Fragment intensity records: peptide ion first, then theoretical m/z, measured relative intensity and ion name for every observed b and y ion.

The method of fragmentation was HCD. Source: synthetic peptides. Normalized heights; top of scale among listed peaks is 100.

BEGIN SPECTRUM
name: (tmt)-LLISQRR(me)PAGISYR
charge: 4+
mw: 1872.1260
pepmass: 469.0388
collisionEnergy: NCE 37
m/e	intensity %	assignment
175.119	33	y1
213.111	1	y3^2+
338.182	8	y2
343.254	56	b1
370.915	11	b7^3+
382.208	7	y7^2+
406.567	3	y10^3+
425.214	46	y3
435.578	2	y11^3+
445.952	5	b10^3+
456.338	100	b2
467.267	6	y8^2+
470.811	7	b6^2+
473.272	3	y12^3+
483.647	4	b11^3+
510.967	15	y13^3+
512.658	27	b12^3+
538.298	7	y4
567.012	13	b13^3+
569.422	21	b3
595.320	25	y5
656.454	4	b4
666.357	10	y6
668.425	2	b10^2+
763.410	28	y7
768.483	3	b12^2+
END SPECTRUM

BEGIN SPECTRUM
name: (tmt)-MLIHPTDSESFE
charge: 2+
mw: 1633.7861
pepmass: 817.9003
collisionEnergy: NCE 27
m/e	intensity %	assignment
148.060	3	y1
295.129	10	y2
361.211	3	b1
382.161	5	y3
461.773	8	b6^2+
474.295	10	b2
519.286	33	b7^2+
562.802	26	b8^2+
587.379	51	b3
627.323	71	b9^2+
670.840	97	b10^2+
724.438	100	b4
744.374	24	b11^2+
911.363	50	y8
1037.565	5	b7
1048.422	6	y9
1124.597	3	b8
1340.672	4	b10
END SPECTRUM

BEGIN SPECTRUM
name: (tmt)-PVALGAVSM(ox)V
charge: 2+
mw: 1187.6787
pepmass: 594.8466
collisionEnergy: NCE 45
m/e	intensity %	assignment
118.086	1	y1
265.122	10	y2
327.223	2	b1
352.154	3	y3
426.291	35	b2
497.328	68	b3
610.413	32	b4
667.434	100	b5
738.471	56	b6
837.540	5	b7
924.572	2	b8
END SPECTRUM